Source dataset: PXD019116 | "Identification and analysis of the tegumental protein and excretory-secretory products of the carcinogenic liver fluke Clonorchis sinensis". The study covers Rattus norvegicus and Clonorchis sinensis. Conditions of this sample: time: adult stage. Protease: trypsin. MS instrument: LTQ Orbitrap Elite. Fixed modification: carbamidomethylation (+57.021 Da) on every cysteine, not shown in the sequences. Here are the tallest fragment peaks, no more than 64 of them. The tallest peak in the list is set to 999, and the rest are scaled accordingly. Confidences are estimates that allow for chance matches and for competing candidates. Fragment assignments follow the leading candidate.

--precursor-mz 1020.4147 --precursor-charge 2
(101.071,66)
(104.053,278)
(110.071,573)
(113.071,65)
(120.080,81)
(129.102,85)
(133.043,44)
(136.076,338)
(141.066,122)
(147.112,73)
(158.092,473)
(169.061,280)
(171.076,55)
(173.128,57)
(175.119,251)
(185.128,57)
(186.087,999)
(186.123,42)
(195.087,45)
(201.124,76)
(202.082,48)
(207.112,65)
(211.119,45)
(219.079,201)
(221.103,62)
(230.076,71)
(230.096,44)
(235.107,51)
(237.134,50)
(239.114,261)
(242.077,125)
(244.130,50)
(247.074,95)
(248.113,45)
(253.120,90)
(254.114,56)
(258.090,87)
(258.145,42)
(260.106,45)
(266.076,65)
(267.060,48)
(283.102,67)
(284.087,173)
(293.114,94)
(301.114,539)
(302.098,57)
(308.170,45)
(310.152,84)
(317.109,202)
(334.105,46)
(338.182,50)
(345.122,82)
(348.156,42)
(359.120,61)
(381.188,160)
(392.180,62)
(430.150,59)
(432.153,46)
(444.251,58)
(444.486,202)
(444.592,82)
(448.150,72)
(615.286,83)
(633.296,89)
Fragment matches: y2+ 253.120 | y6+ 633.296 | b2+ 186.087 | b3+ 301.114 | b4+ 432.153 | y2-H2O+ 235.107 | y6-H2O+ 615.286 | b2-NH3+ 169.061 | b3-H2O+ 283.102 | b3-NH3+ 284.087 | a2+ 158.092 | SN internal 202.082 | HT-CO internal 211.119 | MS internal 219.079 | HT-H2O internal 221.103 | ND internal 230.076 | VH internal 237.134 | HT internal 239.114 | TAA internal 244.130 | DM internal 247.074 | MQ internal 260.106 | DDA internal 302.098 | AVH internal 308.170 | HTA internal 310.152 | SND internal 317.109 | DMS internal 334.105 | VHT internal 338.182 | QDD internal 359.120 | HTAA internal 381.188 | DMSN internal 448.150 | imm. Q 101.071 | imm. M 104.053 | imm. H 110.071 | imm. Y 136.076
Suggested sequence: NADMSNDMQDDAVHTAAYA
Confidence in the match: likely
Neutral mass: 2038.815 Da